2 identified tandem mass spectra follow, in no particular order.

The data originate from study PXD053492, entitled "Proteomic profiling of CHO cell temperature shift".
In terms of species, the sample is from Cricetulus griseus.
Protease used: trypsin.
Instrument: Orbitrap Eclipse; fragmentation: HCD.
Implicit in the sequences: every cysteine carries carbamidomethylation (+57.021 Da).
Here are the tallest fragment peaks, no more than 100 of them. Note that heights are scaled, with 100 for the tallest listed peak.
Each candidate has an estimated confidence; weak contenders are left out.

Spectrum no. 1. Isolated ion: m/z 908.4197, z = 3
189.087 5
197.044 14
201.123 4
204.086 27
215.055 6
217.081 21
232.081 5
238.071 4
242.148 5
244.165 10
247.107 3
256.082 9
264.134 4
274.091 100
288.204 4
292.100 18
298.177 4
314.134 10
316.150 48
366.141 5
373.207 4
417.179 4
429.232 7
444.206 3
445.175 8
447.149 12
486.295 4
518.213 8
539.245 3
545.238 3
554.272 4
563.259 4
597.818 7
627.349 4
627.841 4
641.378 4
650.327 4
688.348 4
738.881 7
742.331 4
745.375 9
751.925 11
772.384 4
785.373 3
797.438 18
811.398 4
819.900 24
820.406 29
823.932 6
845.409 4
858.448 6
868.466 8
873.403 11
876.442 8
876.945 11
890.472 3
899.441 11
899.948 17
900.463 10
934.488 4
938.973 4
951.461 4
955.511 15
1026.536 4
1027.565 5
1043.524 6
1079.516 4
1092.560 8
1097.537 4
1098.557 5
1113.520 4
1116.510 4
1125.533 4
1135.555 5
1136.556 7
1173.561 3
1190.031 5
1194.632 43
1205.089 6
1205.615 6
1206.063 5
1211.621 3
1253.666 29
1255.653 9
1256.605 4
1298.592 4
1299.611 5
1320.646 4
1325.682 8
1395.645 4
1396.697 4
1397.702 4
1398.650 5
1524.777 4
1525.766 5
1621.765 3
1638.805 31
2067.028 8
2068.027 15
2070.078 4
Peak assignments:
| m/z | ion |
|---|---|
| 244.165 | y2 +PK |
| 373.207 | y3 +E |
| 486.295 | y4 +I |
| 797.438 | y7 +PDV |
| 868.466 | y8 +A |
| 955.511 | y9 +S |
| 1026.536 | y10 +A |
| 1194.632 | y12 +PA |
| 597.818 | y12^2 |
| 1325.682 | y13 +M |
| 1638.805 | y16 +PTD |
| 819.900 | y16^2 |
| 876.442 | y17^2 +L |
| 217.081 | b2 +SE |
| 316.150 | b3 +V |
| 429.232 | b4 +L |
| 873.403 | b8 |
| 1621.765 | y16-17 |
| 811.398 | y16-17^2 |
| 189.087 | a2 |
| 845.409 | a8 |
| 204.086 | HexNAc |
| 274.091 | NeuAc-H2O |
| 292.100 | NeuAc |
| 366.141 | HexHexNAc |
| 1135.555 | Y1^2 |
| 2067.028 | Y0 |
| 314.134 | int PTD |
| 445.175 | int PTDM |
| 820.406 | y16^2 13C |
| 876.945 | y17^2 13C |
| 2068.027 | Y0 13C |
ID: SEVLPTDMPAASAPDVIEPK plus O-linked sugar of composition HexNAc1Hex1NeuAc1 (+656.228 Da), site not determined [fairly confident]

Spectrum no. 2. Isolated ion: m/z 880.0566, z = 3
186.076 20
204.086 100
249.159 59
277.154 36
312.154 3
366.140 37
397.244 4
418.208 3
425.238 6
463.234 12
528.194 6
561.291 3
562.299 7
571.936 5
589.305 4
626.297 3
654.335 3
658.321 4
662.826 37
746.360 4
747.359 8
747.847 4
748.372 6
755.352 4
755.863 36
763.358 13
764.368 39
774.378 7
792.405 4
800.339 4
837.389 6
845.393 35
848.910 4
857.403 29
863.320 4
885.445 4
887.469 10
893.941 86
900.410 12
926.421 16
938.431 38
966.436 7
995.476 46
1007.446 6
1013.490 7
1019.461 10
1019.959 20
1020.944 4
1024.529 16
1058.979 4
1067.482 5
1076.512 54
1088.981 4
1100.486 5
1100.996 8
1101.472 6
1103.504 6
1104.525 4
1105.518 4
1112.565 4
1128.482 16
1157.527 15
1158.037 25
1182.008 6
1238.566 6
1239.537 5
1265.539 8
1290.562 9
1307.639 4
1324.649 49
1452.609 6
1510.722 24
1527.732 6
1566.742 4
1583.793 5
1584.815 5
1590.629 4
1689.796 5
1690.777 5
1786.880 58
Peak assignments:
| m/z | ion |
|---|---|
| 1307.639 | y11 |
| 654.335 | y11^2 |
| 277.154 | b2 +IY |
| 463.234 | b3 +W |
| 774.378 | b6 +PDV |
| 887.469 | b7 +I |
| 1024.529 | b8 +H |
| 561.291 | b9^2 +P |
| 792.405 | y7-18 |
| 1104.525 | y10-17 |
| 249.159 | a2 |
| 186.076 | HexNAc-H2O |
| 204.086 | HexNAc |
| 366.140 | HexHexNAc |
| 528.194 | Hex2HexNAc |
| 893.941 | Y1^2 |
| 995.476 | Y2^2 |
| 1076.512 | Y3^2 |
| 1157.527 | Y4^2 |
| 1238.566 | Y5^2 |
| 1583.793 | Y0 |
| 1786.880 | Y1 |
| 312.154 | int PDV |
| 425.238 | int PDVI |
| 562.299 | int PDVIH |
| 1158.037 | Y4^2 13C |
ID: IYWPDVIHPSSN(HexNAc2Hex4)R [fairly confident]